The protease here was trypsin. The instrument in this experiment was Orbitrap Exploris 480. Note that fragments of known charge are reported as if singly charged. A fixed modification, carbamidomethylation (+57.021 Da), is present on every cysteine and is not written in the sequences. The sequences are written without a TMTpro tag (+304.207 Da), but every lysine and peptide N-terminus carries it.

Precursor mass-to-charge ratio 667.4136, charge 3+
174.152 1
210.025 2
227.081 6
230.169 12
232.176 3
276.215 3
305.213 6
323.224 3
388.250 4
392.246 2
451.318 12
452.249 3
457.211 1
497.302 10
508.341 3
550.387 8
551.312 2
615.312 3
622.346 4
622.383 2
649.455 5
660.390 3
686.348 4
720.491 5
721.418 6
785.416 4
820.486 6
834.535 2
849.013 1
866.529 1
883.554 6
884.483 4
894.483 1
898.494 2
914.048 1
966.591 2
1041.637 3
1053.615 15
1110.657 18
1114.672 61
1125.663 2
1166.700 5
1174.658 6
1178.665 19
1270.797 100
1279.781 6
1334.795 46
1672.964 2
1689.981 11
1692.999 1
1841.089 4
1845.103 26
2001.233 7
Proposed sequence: SGKGDIIVNGK
Reliability: 90%
Other contenders: none
Modifications: only the fixed ones
Molecular formula: C70[13C]21H157N17[15N]6O25
Mass error: -2.9 ppm
Explained intensity: 11%
Backbone bonds with an ion: 7 of 10
Precursor neutral mass: 1999.219 Da
Stretches of unproven order: G2-D5
Explained peaks: tag ion = 305.213 | b1 = 392.246 | y1 = 451.318 | y2 = 508.341 | y3 = 622.383 | y5 = 834.535 | b5 = 1053.615 | b6 = 1166.700 | b7 = 1279.781